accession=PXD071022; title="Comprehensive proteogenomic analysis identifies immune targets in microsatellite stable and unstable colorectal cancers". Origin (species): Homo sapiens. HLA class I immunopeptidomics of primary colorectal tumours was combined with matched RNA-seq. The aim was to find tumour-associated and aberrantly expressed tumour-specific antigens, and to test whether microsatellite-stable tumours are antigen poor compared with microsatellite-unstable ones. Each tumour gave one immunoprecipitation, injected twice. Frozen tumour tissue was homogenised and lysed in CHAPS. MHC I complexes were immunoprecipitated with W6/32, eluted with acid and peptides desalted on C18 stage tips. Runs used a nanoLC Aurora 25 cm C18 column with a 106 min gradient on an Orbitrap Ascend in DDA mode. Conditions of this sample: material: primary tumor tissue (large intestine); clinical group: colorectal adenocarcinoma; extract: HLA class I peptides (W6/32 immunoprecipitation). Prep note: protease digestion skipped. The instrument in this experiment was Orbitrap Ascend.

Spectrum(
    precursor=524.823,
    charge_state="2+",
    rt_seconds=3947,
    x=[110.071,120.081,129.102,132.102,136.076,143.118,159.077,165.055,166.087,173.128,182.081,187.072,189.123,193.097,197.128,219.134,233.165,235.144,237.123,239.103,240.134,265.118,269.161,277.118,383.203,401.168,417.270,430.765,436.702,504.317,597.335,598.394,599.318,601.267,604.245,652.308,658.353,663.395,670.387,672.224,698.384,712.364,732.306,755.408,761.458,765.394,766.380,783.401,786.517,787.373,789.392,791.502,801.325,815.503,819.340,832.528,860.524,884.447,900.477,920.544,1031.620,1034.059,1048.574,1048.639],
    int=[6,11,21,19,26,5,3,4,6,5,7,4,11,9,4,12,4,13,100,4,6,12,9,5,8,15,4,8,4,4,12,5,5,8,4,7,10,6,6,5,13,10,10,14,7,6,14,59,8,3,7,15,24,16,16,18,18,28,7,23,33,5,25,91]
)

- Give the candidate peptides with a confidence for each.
  KEVKIYVGL (almost certain)

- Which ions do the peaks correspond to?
  y1 = 132.10; Y immonium = 136.08; y2 = 189.12; b2-18 = 240.13; b7^2+ = 430.77; b5 = 598.39; b6 = 761.46; y7 = 791.50; a7 = 832.53; b7 = 860.52; y8 = 920.54; prec = 1048.64
Probable second peptide in the scan: TYADTLNHL [z=2] - b2 = 265.12; y2 = 269.16; y3 = 383.20; y5 = 597.34; y6 = 712.36; y7 = 783.40